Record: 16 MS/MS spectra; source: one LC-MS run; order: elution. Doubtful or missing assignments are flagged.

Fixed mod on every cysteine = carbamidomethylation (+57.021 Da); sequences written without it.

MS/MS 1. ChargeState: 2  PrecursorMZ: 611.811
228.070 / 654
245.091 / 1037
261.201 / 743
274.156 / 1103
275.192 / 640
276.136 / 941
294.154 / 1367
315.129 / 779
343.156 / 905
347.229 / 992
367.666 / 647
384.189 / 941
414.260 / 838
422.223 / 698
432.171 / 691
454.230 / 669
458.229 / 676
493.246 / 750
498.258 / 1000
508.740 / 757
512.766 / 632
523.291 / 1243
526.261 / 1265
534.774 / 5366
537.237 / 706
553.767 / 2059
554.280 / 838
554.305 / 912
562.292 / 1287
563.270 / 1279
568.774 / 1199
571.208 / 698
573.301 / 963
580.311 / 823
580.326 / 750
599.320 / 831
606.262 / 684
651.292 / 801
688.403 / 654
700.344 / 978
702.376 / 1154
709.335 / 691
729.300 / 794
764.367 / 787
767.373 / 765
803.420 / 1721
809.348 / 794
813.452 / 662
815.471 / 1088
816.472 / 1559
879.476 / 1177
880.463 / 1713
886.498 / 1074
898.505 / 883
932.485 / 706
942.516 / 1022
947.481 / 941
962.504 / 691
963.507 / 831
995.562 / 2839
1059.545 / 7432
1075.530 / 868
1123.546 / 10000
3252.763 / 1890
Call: no reliable match

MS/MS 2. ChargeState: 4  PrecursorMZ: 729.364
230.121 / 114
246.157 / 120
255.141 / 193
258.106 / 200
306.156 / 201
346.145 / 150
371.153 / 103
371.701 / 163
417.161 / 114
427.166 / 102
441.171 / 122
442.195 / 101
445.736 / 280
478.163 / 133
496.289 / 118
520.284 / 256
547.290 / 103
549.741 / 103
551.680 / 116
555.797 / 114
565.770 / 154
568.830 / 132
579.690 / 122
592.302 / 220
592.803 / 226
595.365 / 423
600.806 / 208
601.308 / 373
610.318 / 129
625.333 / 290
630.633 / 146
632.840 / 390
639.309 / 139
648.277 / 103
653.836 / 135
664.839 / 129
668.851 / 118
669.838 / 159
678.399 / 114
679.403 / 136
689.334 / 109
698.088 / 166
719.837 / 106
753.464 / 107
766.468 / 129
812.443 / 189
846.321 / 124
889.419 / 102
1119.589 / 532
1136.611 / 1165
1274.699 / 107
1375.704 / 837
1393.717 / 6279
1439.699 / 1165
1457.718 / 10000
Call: no peptide assigned

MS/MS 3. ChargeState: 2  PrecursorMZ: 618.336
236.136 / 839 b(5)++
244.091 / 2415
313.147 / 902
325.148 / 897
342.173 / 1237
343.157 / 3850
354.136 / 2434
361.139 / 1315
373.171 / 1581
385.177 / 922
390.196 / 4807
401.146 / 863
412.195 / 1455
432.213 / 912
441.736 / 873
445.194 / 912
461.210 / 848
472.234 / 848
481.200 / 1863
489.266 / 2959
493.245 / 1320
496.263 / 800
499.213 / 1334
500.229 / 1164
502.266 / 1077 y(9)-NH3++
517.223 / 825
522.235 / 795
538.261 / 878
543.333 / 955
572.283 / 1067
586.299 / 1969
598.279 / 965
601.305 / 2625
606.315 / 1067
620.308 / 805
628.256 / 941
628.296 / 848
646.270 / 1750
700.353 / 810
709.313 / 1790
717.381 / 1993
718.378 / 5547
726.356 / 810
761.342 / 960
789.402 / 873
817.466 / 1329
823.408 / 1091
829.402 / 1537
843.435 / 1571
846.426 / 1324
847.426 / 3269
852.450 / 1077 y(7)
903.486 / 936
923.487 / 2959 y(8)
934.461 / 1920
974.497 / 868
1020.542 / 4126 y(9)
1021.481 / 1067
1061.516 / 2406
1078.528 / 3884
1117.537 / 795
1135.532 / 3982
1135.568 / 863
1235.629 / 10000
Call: SKPASENVYLK (confidence 65%)
Probably mixed in: VGGSSEVEVNEK/2 at m/z 617.30, with y(3) 390.196, y(4) 489.266, b(6) 517.223, y(6) 717.381, y(7) 846.426

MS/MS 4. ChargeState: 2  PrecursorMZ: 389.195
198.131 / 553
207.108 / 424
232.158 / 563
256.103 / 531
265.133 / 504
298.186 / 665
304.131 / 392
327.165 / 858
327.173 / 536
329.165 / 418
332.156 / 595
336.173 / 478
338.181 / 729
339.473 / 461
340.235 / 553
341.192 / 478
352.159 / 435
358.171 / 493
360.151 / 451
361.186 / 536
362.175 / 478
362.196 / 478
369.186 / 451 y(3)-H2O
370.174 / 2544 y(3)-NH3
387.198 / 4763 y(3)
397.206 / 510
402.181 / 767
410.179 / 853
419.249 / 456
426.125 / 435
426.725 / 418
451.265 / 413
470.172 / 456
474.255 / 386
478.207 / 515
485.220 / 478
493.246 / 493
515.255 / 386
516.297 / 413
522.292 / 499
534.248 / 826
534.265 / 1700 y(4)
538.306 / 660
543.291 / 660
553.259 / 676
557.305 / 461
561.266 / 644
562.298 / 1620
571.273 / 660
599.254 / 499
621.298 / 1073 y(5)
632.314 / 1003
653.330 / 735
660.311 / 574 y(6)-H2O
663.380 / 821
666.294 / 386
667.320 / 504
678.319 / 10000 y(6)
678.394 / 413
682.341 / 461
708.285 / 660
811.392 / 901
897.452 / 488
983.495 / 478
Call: VGSFPDR (confidence 90%)
Taxon: Schizosaccharomyces pombe

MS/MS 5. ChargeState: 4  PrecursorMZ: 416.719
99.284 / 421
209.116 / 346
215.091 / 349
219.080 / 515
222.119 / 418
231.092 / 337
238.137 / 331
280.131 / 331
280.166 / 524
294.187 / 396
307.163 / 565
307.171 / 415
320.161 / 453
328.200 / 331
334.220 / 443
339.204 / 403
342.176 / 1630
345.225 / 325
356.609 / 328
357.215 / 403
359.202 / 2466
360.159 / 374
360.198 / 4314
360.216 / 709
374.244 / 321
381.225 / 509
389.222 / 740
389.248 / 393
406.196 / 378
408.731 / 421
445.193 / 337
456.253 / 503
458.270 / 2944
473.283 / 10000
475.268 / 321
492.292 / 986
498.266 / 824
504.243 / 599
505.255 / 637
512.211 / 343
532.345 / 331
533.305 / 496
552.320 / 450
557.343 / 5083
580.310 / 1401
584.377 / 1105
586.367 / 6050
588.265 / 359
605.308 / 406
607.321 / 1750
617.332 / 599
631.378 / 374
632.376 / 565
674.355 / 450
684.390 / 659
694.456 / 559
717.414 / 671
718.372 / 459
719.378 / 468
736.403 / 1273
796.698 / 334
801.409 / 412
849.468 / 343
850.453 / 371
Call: unknown

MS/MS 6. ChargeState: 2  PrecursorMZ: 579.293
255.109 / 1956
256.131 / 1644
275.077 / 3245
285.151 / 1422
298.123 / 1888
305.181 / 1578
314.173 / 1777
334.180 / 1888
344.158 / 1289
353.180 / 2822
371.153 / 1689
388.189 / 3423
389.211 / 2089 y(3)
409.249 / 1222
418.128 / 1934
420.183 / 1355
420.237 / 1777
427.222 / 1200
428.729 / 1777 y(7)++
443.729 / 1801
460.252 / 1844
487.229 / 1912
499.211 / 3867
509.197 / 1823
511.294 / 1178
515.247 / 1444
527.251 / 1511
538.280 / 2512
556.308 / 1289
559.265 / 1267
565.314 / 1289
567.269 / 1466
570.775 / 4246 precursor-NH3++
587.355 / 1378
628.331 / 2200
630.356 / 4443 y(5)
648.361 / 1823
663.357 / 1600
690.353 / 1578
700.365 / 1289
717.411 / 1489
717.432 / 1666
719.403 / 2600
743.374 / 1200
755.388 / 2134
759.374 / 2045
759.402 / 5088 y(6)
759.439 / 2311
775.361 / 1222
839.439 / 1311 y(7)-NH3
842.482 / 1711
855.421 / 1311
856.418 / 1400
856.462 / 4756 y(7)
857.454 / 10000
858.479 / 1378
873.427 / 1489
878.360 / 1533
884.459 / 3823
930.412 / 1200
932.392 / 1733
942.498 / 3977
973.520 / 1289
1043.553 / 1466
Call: SDVPEQIVDR (confidence 65%)

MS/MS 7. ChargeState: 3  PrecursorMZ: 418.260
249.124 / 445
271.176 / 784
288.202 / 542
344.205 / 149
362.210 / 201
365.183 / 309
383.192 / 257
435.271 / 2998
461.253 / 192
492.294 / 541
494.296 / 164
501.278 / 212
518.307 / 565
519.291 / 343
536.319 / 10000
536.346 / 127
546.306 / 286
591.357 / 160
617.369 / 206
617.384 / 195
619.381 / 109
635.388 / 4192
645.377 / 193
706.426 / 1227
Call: no confident match

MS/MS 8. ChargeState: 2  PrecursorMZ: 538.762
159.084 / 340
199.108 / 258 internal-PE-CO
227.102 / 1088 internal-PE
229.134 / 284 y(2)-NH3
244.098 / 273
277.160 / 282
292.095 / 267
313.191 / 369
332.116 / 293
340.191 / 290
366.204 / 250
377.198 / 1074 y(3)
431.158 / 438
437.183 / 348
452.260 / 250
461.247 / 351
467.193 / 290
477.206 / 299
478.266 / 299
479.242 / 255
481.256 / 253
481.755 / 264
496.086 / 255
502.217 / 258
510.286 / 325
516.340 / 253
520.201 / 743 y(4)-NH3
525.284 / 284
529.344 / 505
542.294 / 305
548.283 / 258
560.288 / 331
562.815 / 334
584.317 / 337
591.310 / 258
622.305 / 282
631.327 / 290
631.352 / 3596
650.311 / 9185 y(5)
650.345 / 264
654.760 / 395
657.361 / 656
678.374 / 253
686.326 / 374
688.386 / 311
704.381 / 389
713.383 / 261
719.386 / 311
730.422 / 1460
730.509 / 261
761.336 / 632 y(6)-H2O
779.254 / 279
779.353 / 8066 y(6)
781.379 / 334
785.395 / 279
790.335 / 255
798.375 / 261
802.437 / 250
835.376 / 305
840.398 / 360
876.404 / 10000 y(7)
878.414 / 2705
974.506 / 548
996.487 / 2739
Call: SLPELCMAR (confidence 65%)

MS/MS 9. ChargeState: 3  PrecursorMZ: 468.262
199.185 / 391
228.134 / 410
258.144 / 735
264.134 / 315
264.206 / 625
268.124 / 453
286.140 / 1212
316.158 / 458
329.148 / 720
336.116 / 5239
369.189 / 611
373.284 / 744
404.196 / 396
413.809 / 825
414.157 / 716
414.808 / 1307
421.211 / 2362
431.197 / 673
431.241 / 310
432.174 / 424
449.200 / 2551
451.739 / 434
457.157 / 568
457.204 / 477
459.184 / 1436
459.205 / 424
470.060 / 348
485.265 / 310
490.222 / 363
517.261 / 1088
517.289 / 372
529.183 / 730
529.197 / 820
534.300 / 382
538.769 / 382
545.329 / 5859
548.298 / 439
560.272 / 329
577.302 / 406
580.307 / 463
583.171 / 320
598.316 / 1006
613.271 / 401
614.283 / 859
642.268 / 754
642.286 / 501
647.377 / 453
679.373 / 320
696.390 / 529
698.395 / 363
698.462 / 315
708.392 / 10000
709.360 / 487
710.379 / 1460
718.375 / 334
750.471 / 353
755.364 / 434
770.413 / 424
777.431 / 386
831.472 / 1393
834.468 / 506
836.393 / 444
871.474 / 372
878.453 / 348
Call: no reliable match

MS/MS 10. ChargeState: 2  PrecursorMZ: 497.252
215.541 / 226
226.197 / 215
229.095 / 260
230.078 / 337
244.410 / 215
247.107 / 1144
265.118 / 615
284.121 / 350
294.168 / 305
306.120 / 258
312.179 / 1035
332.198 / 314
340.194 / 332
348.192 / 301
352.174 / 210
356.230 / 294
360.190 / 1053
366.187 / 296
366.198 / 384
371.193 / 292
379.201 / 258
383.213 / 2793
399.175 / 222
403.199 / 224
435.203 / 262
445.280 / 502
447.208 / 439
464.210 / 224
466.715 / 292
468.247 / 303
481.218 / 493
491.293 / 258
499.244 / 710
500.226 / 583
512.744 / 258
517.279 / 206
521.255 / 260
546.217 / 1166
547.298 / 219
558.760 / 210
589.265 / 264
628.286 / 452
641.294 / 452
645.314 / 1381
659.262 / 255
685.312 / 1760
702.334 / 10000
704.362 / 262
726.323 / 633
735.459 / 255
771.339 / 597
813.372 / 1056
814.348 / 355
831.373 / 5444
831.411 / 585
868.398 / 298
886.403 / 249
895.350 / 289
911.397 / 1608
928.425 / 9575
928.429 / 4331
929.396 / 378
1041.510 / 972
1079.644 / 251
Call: none found

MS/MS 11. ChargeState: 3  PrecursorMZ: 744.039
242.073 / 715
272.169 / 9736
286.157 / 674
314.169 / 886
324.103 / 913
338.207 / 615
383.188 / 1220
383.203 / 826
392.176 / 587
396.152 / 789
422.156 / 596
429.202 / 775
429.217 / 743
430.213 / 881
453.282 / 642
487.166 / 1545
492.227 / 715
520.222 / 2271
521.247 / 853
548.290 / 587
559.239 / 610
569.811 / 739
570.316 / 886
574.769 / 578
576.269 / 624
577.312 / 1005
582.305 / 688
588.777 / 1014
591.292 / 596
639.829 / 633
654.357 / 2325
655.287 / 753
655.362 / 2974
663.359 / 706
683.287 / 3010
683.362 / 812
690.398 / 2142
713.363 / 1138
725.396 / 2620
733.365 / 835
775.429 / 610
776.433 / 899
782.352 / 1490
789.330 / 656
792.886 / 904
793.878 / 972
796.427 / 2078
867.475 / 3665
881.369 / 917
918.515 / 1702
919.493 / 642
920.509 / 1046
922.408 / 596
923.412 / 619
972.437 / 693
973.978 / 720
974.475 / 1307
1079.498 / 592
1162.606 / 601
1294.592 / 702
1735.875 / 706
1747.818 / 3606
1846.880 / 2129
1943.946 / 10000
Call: unknown

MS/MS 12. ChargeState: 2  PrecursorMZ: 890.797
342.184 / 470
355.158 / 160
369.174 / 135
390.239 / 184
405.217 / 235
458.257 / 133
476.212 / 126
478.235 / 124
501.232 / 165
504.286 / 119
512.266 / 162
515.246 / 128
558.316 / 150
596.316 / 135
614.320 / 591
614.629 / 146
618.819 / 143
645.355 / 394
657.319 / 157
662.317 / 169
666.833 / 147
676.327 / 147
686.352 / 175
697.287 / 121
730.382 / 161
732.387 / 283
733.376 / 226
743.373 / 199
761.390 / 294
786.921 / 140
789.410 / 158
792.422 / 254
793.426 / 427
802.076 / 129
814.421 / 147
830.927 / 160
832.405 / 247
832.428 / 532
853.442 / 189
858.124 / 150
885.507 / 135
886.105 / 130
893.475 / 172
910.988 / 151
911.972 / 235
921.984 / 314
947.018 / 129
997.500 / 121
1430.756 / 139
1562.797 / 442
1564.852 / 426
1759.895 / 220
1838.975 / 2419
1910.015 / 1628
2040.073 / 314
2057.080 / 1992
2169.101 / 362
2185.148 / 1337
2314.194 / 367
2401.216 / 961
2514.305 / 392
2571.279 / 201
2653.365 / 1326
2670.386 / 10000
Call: unassigned

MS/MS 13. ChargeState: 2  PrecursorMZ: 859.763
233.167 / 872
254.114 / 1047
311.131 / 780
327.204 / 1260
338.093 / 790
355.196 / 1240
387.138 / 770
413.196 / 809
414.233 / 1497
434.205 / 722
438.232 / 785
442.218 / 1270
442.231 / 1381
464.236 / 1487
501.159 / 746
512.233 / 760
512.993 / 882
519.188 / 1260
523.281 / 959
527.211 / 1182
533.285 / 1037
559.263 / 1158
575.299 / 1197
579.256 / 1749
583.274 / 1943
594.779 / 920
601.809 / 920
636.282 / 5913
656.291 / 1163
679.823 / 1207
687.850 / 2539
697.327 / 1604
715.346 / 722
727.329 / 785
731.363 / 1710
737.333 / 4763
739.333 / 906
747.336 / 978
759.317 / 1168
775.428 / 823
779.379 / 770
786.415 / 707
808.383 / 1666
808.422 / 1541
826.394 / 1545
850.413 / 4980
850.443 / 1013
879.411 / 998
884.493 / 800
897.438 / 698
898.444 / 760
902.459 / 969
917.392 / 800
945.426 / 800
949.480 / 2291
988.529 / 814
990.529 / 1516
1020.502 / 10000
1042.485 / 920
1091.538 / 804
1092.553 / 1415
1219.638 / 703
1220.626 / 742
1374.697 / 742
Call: unknown

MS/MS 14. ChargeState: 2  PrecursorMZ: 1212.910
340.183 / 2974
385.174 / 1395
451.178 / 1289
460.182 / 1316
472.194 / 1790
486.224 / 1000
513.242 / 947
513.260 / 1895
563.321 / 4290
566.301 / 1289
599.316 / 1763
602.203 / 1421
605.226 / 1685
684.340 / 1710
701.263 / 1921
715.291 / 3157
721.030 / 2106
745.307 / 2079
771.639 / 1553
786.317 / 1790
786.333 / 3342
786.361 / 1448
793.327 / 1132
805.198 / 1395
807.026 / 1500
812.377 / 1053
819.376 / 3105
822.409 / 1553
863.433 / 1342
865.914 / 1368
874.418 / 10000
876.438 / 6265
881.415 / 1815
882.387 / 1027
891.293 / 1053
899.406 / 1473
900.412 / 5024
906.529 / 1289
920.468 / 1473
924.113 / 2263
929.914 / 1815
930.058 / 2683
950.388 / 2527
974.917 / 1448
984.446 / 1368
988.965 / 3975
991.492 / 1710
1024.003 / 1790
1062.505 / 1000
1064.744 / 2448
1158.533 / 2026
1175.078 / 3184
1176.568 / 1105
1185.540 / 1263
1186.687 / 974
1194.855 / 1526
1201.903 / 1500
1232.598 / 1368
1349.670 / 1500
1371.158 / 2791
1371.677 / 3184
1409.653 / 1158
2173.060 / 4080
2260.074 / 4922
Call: unassigned

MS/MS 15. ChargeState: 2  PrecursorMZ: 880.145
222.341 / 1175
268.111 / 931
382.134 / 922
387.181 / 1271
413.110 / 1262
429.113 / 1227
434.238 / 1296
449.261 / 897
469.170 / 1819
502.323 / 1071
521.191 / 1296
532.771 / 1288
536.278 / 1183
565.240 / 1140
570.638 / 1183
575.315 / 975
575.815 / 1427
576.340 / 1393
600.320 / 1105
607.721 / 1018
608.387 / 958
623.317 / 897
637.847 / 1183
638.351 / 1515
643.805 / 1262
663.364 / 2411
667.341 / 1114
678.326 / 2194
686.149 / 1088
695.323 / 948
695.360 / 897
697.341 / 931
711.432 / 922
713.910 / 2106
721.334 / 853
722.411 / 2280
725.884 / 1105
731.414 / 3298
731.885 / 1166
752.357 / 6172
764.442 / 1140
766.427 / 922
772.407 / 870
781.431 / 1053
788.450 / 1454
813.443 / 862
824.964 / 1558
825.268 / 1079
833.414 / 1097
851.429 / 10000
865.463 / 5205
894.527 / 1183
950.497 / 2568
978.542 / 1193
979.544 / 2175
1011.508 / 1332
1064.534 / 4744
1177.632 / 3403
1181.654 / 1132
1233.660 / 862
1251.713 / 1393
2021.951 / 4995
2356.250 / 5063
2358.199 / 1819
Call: no peptide assigned

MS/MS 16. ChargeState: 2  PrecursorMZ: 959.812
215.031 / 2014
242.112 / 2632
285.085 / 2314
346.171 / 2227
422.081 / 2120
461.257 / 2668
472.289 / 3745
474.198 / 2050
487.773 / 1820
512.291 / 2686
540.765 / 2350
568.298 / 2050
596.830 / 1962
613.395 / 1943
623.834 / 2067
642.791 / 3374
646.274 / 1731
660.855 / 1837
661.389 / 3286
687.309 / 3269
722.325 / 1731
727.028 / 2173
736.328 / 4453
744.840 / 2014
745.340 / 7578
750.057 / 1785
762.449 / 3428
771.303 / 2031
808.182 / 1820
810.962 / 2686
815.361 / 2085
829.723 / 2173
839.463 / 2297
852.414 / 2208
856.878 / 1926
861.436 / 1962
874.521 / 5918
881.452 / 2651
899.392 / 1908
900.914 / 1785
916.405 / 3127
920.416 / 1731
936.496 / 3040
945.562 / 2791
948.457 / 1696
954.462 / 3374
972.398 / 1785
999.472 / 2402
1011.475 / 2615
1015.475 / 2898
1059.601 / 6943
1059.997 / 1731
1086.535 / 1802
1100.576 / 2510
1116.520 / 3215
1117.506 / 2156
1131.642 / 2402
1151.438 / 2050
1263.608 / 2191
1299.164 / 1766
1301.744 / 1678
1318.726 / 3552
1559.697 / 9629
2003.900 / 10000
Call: unidentified

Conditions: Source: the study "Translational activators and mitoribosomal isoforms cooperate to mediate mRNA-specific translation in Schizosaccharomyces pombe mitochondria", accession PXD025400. Source organism: Schizosaccharomyces pombe 927. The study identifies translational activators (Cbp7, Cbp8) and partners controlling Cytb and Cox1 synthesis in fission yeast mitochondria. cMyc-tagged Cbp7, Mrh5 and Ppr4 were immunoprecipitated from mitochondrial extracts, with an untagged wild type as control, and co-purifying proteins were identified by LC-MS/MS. Anti-cMyc immunoprecipitation from mitochondria (Mg2+), short SDS-PAGE migration, Coomassie staining, in-gel trypsin digestion; nanoElute C18 Aurora column 100 min gradient, timsTOF Pro PASEF DDA, m/z 100-1700. Experimental condition: material: mitochondria; extract: anti-cMyc immunoprecipitate. Enzymatic digestion was performed using trypsin. Instrument for these spectra: timsTOF Pro.